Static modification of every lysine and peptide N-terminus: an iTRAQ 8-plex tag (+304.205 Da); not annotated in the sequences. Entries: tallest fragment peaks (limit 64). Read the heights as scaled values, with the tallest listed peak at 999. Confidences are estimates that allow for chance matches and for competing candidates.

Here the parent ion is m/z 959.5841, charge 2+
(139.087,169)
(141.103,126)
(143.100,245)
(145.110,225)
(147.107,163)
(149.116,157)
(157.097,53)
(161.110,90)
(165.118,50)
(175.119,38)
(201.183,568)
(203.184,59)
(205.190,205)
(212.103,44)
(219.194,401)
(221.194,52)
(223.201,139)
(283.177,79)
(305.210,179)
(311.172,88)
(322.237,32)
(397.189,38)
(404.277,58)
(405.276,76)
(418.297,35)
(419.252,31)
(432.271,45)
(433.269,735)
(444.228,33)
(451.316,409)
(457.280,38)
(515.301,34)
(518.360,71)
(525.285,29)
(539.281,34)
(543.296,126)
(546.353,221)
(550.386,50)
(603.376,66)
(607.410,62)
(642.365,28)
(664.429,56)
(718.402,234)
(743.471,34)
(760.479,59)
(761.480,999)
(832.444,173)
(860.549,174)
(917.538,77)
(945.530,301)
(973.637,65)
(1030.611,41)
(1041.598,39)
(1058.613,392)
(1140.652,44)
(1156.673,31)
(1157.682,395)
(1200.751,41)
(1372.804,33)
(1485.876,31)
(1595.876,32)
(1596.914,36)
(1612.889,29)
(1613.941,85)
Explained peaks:
- y5, 761.480
- b1, 433.269
- y1, 451.316
- b8, 1157.682
- b7, 1058.613
- b6, 945.530
- b4, 718.402
- b2, 546.353
- tag ion, 305.210
- y6, 860.549
- b5, 832.444
- internal VPGG, 311.172
- a6, 917.538
- a1, 405.276
- a2, 518.360
- b3, 603.376
- y7, 973.637
- y3, 607.410
- y4, 664.429
- internal GV, 157.097
- y2, 550.386
- b8-NH3, 1140.652
- internal PGG, 212.103
- y9, 1200.751
- a7, 1030.611
- y11, 1372.804
Ranking:
1. QIGDNLIVPGGVK (99%)
Formula: C72[13C]14H148N22[15N]2O24
Calculated mass: 1917.1509 Da
Precursor error: +1.4 ppm
Cleavages seen: 12 of 12
Observed mass: 1917.154 Da
Order not fixed by the main ion series: none

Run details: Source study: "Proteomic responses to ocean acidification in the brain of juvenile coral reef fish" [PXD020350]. Source organism: Acanthochromis polyacanthus. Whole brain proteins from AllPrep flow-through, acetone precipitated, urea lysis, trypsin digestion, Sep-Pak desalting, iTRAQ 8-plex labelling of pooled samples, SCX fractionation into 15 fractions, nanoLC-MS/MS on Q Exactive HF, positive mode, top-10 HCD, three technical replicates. Experimental condition: material: whole brain; time: juvenile, 5 weeks old; extract: protein, tryptic peptides, SCX fractionated; mixed channels: control and elevated CO2 (short-term, long-term, inter-generational) for sensitive and tolerant parental phenotypes. Protein cleavage by trypsin. Instrument for these spectra: Q Exactive HF.